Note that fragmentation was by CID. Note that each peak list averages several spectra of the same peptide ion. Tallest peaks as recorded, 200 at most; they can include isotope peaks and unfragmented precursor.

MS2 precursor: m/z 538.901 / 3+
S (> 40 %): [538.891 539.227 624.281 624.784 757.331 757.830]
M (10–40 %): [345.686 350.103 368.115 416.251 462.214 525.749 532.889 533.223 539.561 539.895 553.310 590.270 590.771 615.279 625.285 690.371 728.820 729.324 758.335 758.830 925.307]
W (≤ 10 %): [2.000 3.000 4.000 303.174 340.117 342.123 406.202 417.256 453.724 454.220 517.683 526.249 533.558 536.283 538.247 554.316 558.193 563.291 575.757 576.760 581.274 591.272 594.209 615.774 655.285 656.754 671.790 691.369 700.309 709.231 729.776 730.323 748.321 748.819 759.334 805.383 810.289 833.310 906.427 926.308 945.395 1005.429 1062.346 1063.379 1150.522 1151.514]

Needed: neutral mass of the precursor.
The neutral mass is 1613.681 Da, from (m/z − 1.00728) × 3.

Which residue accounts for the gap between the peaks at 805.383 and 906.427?
Gap: 101.044 | Match: threonine (T) | Residue mass: 101.048

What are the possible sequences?
DDHPEDTDHHLQR
How sure: 0.99

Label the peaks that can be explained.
{"303.174": "y2", "340.117": "a3", "342.123": "internal PED", "345.686": "y5(2+)", "350.103": "b3-H2O", "368.115": "b3", "416.251": "y3", "417.256": "y3 M+1", "453.724": "y7(2+)", "454.220": "y7(2+) M+1", "462.214": "y11(3+)", "532.889": "precursor-H2O(3+)", "533.223": "precursor-H2O(3+) M+1", "533.558": "precursor-H2O(3+) M+2", "536.283": "y4-NH3", "538.891": "precursor(3+)", "539.227": "precursor(3+) M+1", "539.561": "precursor(3+) M+2", "539.895": "precursor(3+) M+3", "553.310": "y4", "554.316": "y4 M+1", "558.193": "internal PEDTD", "575.757": "y9(2+)", "594.209": "b5", "615.279": "y10-H2O(2+)", "615.774": "y10-H2O(2+) M+1", "624.281": "y10(2+)", "624.784": "y10(2+) M+1", "625.285": "y10(2+) M+2", "656.754": "b11(2+)", "690.371": "y5", "691.369": "y5 M+1", "709.231": "b6", "805.383": "y6", "810.289": "b7", "906.427": "y7", "925.307": "b8", "926.308": "b8 M+1", "1062.346": "b9", "1150.522": "y9"}